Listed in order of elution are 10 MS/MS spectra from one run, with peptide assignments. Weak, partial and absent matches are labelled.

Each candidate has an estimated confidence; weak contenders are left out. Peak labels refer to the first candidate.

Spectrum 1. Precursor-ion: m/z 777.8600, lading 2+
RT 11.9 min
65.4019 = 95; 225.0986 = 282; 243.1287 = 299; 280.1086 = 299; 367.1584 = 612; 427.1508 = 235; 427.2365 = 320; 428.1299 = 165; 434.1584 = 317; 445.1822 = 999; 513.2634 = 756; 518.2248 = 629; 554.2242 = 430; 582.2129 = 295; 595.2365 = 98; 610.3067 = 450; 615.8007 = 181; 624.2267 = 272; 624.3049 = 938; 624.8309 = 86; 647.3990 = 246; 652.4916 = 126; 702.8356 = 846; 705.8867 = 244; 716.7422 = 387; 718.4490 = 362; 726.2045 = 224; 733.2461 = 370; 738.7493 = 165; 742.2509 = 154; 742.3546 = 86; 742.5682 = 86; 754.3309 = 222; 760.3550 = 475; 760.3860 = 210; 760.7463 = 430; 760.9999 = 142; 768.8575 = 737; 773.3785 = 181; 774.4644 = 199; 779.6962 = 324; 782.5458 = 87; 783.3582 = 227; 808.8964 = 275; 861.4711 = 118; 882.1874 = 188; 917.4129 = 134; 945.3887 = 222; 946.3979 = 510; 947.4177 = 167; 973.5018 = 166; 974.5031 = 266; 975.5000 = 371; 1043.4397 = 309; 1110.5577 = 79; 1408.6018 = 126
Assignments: 513.2634 (y5), 610.3067 (y6 +P), 773.3785 (y7 +Y), 973.5018 (y9 +SI), 1110.5577 (y10 +H), 624.3049 (y11++ +H), 582.2129 (b4), 945.3887 (b7 +SIY), 1408.6018 (b12), 615.8007 (y11-NH3++), 427.1508 (b3-H2O), 280.1086 (a2), 554.2242 (a4), 768.8575 (prec-H2O++), 367.1584 (int. PPGD)
Sequence: C(+57.02)FHHSIYPPPGDK (prob. 0.99)
Share of listed intensity explained: 33% | Backbone bonds with an ion: 7 of 12 | From protein: A-kinase anchoring protein 4 (AKAP4, F6Y5Z4)

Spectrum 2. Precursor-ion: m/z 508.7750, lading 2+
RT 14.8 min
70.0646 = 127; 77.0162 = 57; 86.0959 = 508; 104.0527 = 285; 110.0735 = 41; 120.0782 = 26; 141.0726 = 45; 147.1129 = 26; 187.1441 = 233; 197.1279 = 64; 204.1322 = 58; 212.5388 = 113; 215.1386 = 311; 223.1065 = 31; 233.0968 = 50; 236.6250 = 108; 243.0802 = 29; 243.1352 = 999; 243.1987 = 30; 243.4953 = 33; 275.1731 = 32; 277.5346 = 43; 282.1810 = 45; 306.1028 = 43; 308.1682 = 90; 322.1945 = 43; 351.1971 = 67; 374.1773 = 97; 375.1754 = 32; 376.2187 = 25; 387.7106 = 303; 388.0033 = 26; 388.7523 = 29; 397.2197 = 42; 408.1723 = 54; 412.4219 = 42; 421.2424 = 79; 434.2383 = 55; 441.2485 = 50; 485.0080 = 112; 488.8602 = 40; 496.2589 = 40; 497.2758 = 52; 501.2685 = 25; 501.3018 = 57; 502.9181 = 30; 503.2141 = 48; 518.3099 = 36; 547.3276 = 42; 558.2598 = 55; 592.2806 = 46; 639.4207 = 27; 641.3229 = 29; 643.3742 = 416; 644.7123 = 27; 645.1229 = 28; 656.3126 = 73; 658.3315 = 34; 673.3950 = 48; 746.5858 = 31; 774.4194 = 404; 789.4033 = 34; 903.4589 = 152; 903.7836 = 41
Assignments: 147.1129 (y1 +K), 275.1731 (y2 +Q), 376.2187 (y3 +T), 643.3742 (y6 +PVA), 322.1945 (y6++), 774.4194 (y7 +M), 387.7106 (y7++), 903.4589 (y8 +E), 243.1352 (b2 +IE), 374.1773 (b3 +M), 641.3229 (b6 +PVA), 215.1386 (a2), 197.1279 (int. PV), 497.2758 (int. PVATQ), 70.0646 (imm P), 86.0959 (imm L/I), 104.0527 (imm M)
Sequence: IEMPVATQK (prob. 0.95)
Share of listed intensity explained: 61% | Backbone bonds with an ion: 6 of 8 | From protein: Ropporin-1-like protein (ROPN1L, F6ZXW0)

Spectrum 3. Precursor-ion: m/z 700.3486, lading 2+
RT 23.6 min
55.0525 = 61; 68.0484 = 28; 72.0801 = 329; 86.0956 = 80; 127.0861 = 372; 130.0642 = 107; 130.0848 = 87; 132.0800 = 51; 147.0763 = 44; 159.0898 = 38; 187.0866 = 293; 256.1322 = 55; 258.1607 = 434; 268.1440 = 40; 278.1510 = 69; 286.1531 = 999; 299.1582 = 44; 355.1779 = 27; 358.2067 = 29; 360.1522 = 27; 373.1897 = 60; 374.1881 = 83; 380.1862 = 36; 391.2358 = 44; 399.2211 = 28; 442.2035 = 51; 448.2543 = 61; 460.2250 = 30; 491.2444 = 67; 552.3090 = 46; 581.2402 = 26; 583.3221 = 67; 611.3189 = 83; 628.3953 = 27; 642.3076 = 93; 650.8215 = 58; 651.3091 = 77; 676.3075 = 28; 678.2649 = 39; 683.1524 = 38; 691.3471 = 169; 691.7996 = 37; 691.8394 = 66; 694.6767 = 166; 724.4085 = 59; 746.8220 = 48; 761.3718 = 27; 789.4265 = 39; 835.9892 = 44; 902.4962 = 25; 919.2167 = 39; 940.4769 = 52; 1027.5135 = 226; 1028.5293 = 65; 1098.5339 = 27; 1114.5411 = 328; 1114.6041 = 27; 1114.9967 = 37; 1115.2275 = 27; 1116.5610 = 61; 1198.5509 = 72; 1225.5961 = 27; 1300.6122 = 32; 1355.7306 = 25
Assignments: 278.1510 (y2 +MK), 391.2358 (y3 +L), 448.2543 (y4 +G), 611.3189 (y5 +Y), 724.4085 (y6 +I), 940.4769 (y8 +SE), 1027.5135 (y9 +S), 1114.5411 (y10 +S), 1300.6122 (y11 +W), 650.8215 (y11++), 286.1531 (b2 +VW), 373.1897 (b3 +S), 460.2250 (b4 +S), 130.0848 (y1-NH3), 642.3076 (y11-NH3++), 268.1440 (b2-H2O), 355.1779 (b3-H2O), 442.2035 (b4-H2O), 258.1607 (a2), 691.3471 (prec-H2O++), 691.8394 (prec-NH3++), 72.0801 (imm V), 86.0956 (imm L/I), 159.0898 (imm W)
Sequence: VWSSSEIYGLMK (prob. 0.99)
Share of listed intensity explained: 59% | Backbone bonds with an ion: 9 of 11 | From protein: glycerol kinase (GK2, F6UEE0)

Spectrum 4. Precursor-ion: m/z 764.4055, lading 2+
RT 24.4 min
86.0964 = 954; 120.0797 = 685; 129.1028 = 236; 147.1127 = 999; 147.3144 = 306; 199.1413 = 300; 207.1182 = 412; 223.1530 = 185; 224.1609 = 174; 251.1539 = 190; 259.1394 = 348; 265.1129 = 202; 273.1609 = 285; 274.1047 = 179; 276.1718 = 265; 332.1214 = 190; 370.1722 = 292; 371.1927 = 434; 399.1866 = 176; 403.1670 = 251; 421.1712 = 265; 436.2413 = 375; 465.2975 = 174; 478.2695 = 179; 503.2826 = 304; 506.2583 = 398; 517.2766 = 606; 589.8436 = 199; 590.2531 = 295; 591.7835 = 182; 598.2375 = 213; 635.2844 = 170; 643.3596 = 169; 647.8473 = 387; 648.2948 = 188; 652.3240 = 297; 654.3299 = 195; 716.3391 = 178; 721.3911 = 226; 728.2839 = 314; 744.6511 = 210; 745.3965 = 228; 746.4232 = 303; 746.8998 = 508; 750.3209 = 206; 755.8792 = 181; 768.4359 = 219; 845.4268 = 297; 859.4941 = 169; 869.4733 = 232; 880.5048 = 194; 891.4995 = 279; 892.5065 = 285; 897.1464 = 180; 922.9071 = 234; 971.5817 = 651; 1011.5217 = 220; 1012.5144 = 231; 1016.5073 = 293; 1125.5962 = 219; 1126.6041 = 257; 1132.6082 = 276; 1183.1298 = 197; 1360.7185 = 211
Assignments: 147.1127 (y1 +K), 517.2766 (y4 +PWS), 654.3299 (y5 +H), 880.5048 (y7 +LI), 589.8436 (y10++ +AIN), 421.1712 (b4), 648.2948 (b6 +IN), 1011.5217 (b9 +LIH), 506.2583 (b9++), 129.1028 (y1-H2O), 332.1214 (b3-H2O), 403.1670 (b4-H2O), 755.8792 (prec-NH3++), 274.1047 (int. SDA), 86.0964 (imm L/I), 120.0797 (imm F)
Sequence: FSDAINLIHPWSK (prob. 0.90)
Share of listed intensity explained: 32% | Backbone bonds with an ion: 6 of 12 | From protein: Tetratricopeptide repeat domain 39D (TTC39D, F6WXM7)

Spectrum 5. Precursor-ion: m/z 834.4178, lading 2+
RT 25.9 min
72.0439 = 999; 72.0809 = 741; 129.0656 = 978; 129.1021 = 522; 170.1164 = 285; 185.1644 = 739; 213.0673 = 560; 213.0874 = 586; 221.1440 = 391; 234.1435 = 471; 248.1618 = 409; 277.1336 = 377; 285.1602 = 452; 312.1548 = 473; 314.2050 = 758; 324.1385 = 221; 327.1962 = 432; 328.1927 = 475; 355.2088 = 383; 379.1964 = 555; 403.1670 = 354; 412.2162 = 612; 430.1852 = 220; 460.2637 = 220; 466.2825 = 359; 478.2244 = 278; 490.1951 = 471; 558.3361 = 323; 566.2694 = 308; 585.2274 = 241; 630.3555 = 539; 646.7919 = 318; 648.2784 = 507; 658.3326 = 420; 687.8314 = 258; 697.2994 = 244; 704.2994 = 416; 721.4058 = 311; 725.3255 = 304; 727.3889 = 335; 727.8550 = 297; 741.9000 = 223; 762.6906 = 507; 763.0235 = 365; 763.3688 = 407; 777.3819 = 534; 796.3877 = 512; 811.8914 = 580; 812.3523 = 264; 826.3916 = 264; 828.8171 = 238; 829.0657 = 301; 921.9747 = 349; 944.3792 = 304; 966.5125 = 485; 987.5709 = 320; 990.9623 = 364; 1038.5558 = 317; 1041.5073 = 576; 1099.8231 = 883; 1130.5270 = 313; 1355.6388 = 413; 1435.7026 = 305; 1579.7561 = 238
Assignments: 234.1435 (y2 +SK), 566.2694 (y5 +MNS), 697.2994 (y6 +M), 314.2050 (b3 +TLV), 558.3361 (b5 +ML), 721.4058 (b6 +Y), 129.1021 (y1-H2O), 1435.7026 (y12-H2O), 72.0809 (imm V)
Sequence: TLVMLYHLMMNSSK (prob. 0.90)
Share of listed intensity explained: 15% | Backbone bonds with an ion: 6 of 13 | From protein: Zinc finger MYND-type containing 12 (ZMYND12, F7DI98)

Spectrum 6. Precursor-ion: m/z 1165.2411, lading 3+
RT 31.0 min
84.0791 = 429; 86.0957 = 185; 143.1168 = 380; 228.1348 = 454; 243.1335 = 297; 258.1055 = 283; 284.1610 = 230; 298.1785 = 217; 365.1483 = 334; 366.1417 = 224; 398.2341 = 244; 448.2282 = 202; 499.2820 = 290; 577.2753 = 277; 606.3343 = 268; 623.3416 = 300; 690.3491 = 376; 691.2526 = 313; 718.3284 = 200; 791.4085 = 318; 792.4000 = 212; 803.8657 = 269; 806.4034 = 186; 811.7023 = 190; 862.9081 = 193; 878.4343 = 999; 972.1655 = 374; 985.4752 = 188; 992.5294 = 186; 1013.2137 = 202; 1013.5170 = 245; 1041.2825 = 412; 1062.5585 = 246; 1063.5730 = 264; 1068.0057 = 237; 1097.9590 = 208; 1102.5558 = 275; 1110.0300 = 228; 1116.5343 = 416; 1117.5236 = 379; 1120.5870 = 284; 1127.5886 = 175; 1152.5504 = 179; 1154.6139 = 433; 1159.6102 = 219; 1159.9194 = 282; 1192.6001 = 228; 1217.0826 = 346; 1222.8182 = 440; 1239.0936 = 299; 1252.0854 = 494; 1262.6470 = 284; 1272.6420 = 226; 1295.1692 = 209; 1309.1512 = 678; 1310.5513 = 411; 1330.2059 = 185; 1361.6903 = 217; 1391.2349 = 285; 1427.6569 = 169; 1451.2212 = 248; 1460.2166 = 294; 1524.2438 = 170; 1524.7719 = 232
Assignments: 448.2282 (y3 +SWR), 577.2753 (y4 +E), 690.3491 (y5 +L), 791.4085 (y6 +T), 878.4343 (y7 +S), 1062.5585 (y9 +AL), 1262.6470 (y11 +AE), 1361.6903 (y12 +V), 1524.7719 (y13 +Y), 1154.6139 (y20++), 1272.6420 (y22++ +HV), 1427.6569 (b12), 985.4752 (b17++), 1116.5343 (b19++ +YV), 1252.0854 (b22++ +AEA), 691.2526 (b6-H2O), 862.9081 (b15-NH3++), 84.0791 (imm K-NH3), 86.0957 (imm L/I)
Sequence: SEEYAEQLHVQLADKDLYVAEALSTLESWR (prob. 0.90)
Share of listed intensity explained: 33% | Backbone bonds with an ion: 13 of 29 | From protein: Outer dense fiber protein 2 (ODF2, A0A3Q2H439)

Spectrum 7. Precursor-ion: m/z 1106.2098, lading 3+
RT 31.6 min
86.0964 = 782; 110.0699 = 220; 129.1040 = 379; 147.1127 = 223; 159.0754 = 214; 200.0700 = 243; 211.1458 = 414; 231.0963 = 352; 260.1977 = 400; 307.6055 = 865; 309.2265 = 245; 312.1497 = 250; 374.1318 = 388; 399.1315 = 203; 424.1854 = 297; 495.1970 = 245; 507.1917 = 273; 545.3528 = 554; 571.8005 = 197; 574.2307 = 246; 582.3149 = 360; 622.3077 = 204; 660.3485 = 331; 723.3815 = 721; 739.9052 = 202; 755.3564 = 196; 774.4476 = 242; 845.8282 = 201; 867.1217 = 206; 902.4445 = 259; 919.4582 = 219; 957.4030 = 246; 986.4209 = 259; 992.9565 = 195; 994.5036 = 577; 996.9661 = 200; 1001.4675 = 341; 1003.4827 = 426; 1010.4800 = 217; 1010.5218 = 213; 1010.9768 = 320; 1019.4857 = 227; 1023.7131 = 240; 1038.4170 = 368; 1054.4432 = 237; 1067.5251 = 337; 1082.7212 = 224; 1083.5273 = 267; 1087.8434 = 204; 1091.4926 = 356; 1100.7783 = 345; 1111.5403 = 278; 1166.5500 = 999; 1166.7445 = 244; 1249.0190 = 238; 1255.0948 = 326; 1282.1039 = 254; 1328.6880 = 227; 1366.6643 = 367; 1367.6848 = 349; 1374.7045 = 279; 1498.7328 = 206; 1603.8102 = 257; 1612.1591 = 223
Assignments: 147.1127 (y1 +K), 260.1977 (y2 +L), 660.3485 (y6), 1003.4827 (y9 +DDI), 1166.5500 (y10 +Y), 1366.6643 (y12 +SI), 231.0963 (b2 +TE), 1374.7045 (b12), 723.3815 (b13++ +A), 1603.8102 (b15 +SA), 1019.4857 (b19++), 571.8005 (b10-H2O++), 622.3077 (b11-H2O++), 1010.4800 (b19-H2O++), 1010.9768 (b19-NH3++), 1067.5251 (b20-NH3++), 86.0964 (imm L/I)
Sequence: TEEKPIFSLDTIASAESMSIYDDIDADVLK (prob. 0.90)
Share of listed intensity explained: 33% | Backbone bonds with an ion: 11 of 29

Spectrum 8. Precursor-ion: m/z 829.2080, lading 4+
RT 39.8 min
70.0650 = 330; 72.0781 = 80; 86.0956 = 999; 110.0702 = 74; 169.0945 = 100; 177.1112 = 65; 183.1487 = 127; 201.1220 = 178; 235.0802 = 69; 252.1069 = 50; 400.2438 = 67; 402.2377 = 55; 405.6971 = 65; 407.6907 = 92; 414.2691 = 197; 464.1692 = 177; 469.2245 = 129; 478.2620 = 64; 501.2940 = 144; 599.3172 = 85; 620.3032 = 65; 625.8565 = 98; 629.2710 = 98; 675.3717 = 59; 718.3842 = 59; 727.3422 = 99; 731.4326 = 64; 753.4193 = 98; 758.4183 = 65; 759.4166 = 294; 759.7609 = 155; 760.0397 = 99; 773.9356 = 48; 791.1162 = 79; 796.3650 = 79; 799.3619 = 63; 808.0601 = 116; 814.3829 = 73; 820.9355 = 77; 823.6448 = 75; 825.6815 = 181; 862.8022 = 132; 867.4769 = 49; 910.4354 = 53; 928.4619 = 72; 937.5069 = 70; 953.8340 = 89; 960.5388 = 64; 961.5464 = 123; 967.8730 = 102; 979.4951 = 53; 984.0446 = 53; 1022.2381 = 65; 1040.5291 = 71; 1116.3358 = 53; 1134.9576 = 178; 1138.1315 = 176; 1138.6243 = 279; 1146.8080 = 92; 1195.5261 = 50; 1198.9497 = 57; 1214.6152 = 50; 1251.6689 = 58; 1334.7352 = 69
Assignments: no assignments
Sequence: no confident match

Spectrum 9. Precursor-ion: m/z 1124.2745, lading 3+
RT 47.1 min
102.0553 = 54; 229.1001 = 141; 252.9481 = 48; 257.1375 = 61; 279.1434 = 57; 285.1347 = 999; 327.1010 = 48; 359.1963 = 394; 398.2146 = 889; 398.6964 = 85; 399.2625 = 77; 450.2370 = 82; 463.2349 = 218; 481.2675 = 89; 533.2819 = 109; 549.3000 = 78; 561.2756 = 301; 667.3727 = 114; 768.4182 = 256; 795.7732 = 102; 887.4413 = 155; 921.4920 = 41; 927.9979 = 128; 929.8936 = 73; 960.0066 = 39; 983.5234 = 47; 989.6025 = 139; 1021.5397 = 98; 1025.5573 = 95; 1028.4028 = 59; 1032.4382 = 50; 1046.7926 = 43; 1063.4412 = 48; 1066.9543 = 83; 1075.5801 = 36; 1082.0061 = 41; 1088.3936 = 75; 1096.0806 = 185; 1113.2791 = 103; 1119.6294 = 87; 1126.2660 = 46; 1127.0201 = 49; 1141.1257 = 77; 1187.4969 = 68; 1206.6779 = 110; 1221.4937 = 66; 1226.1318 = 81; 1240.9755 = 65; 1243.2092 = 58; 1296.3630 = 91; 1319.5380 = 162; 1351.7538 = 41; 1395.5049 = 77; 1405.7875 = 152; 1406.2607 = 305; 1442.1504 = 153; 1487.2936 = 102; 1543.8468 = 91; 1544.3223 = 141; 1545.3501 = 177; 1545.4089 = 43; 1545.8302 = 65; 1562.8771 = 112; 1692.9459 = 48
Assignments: 921.4920 (y8), 768.4182 (y14++), 927.9979 (y16++ +YR), 1243.2092 (y21++), 1405.7875 (y24++ +PEV), 1487.2936 (y25++ +Y), 1543.8468 (y26++ +L), 285.1347 (b2 +FH), 398.2146 (b3 +L), 561.2756 (b4 +Y), 1025.5573 (b16++), 359.1963 (y3-H2O), 960.0066 (b15-H2O++), 257.1375 (a2), 533.2819 (a4), 102.0553 (imm E)
Sequence: FHLYPEVIIAFWYRTIVGLMNFIGLETK (prob. 0.90)
Share of listed intensity explained: 46% | Backbone bonds with an ion: 8 of 27 | From protein: Dpy-19 like 2 (DPY19L2, A0A3Q2GVU4)

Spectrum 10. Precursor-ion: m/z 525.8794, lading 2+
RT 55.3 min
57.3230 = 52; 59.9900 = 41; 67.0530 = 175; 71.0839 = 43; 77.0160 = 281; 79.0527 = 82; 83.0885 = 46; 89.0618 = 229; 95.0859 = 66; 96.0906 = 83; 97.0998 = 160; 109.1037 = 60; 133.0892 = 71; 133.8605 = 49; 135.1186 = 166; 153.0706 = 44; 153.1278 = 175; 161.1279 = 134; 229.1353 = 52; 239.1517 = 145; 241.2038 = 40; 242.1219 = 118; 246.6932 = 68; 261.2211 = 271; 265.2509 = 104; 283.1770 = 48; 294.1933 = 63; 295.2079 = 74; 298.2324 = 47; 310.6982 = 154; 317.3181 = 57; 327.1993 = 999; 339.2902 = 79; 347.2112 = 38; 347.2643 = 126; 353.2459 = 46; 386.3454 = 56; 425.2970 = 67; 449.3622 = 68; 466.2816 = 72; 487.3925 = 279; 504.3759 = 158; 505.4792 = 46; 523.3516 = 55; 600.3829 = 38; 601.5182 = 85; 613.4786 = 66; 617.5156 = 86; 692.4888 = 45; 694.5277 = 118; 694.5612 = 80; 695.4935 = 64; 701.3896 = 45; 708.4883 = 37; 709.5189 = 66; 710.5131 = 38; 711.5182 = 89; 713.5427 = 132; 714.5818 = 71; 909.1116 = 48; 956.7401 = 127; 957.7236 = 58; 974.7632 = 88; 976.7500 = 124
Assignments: no assignments
Sequence: unidentified

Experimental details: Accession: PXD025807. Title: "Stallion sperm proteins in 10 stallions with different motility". The analysed material came from Equus caballus. Sample conditions: material: spermatozoa; method: reversed-phase UHPLC, positive ESI, Q-TOF, auto MS/MS, label-free. Protein digestion was performed with trypsin. Tandem mass spectra were obtained by CID.